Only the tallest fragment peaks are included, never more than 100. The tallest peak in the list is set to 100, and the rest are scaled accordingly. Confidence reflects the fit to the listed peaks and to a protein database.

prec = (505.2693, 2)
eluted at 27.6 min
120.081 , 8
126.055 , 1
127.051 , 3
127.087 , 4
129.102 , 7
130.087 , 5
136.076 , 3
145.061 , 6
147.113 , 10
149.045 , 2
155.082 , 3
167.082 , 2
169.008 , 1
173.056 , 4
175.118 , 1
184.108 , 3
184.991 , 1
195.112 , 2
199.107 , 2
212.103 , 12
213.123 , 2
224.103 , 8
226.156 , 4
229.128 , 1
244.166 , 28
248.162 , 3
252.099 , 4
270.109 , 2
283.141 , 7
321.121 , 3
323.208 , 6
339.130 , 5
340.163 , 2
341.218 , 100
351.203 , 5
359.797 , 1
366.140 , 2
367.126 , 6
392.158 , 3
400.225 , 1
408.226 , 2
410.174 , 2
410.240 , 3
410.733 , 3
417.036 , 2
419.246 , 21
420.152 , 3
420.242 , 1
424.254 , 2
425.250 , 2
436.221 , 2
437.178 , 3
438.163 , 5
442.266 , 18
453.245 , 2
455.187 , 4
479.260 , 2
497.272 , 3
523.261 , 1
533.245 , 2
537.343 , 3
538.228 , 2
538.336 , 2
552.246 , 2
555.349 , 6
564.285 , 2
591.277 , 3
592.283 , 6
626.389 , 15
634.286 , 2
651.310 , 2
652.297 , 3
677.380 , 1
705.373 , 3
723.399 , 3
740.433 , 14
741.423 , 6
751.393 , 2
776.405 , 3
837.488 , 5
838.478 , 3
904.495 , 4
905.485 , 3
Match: DGPNALTPPK
How sure: 0.99
Other possibilities: none
Modifications: none
Assignments:
| m/z | ion |
|---|---|
| 127.087 | internal-GP-CO |
| 129.102 | y1-H2O |
| 130.087 | y1-NH3 |
| 145.061 | a2 |
| 147.113 | y1 |
| 155.082 | internal-GP |
| 173.056 | b2 |
| 184.108 | internal-PN-CO |
| 195.112 | internal-PP |
| 199.107 | internal-TP |
| 212.103 | internal-PN |
| 226.156 | y2-H2O |
| 244.166 | y2 |
| 252.099 | b3-H2O |
| 270.109 | b3 |
| 283.141 | internal-PNA |
| 323.208 | y3-H2O |
| 340.163 | internal-GPNA |
| 341.218 | y3 |
| 366.140 | b4-H2O |
| 367.126 | b4-NH3 |
| 410.240 | y8-H2O++ |
| 410.733 | y8-NH3++ |
| 419.246 | y8++ |
| 424.254 | y4-H2O |
| 437.178 | b5-H2O |
| 438.163 | b5-NH3 |
| 442.266 | y4 |
| 455.187 | b5 |
| 497.272 | internal-PNALT |
| 537.343 | y5-H2O |
| 555.349 | y5 |
| 626.389 | y6 |
| 651.310 | b7-H2O |
| 652.297 | b7-NH3 |
| 723.399 | y7-NH3 |
| 740.433 | y7 |
| 837.488 | y8 |

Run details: Digestion of the proteins employed trypsin. The experiment used Q Exactive HF as its mass spectrometer.